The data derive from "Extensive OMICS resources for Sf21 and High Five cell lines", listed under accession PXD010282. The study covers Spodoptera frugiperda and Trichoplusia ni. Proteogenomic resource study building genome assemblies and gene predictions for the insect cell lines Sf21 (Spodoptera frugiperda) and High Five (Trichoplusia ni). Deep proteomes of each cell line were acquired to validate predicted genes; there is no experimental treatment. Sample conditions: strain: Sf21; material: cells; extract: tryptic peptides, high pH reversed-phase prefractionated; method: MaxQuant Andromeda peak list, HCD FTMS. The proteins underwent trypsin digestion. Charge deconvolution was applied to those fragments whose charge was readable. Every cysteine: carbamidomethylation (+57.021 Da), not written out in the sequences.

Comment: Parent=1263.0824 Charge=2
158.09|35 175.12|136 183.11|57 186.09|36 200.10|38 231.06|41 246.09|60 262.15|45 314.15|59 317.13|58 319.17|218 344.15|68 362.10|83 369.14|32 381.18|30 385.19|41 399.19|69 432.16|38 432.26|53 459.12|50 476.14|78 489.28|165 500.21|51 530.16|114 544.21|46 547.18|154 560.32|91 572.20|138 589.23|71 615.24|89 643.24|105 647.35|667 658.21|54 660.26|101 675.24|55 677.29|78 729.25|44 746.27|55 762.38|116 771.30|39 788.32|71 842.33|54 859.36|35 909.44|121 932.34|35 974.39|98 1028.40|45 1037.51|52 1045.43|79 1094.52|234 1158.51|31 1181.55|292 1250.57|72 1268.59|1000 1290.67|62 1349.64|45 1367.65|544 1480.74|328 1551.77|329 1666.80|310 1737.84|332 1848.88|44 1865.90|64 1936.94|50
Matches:
1. IN(+0.98)DMNAQADALVSSGQFDSAGIGSR [95%]
Monoisotopic mass: 2524.1500 Da; Precursor error: +0.1 ppm; Bond coverage: 21 of 24; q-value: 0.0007; Species: Spodoptera frugiperda; Precursor neutral mass: 2524.150 Da; Stretches of unproven order: I1-D3, M4-N5
Assignments:
* 158.09 = y1-NH3
* 175.12 = y1
* 186.09 = internal NA
* 200.10 = internal AQ
* 231.06 = internal N(+0.98)D
* 246.09 = internal MN
* 262.15 = y2
* 314.15 = internal NAQ
* 317.13 = internal MNA
* 319.17 = y3
* 344.15 = b3
* 362.10 = internal N(+0.98)DM
* 432.16 = internal DMNA
* 432.26 = y4
* 476.14 = internal N(+0.98)DMN
* 489.28 = y5
* 560.32 = y6
* 572.20 = b5-NH3
* 589.23 = b5
* 643.24 = b6-NH3
* 647.35 = y7
* 660.26 = b6
* 762.38 = y8
* 771.30 = b7-NH3
* 788.32 = b7
* 842.33 = b8-NH3
* 859.36 = b8
* 909.44 = y9
* 974.39 = b9
* 1028.40 = b10-NH3
* 1037.51 = y10
* 1045.43 = b10
* 1094.52 = y11
* 1158.51 = b11
* 1181.55 = y12
* 1250.57 = y13-H2O
* 1268.59 = y13
* 1349.64 = y14-H2O
* 1367.65 = y14
* 1480.74 = y15
* 1551.77 = y16
* 1666.80 = y17
* 1737.84 = y18
* 1848.88 = y19-NH3
* 1865.90 = y19
* 1936.94 = y20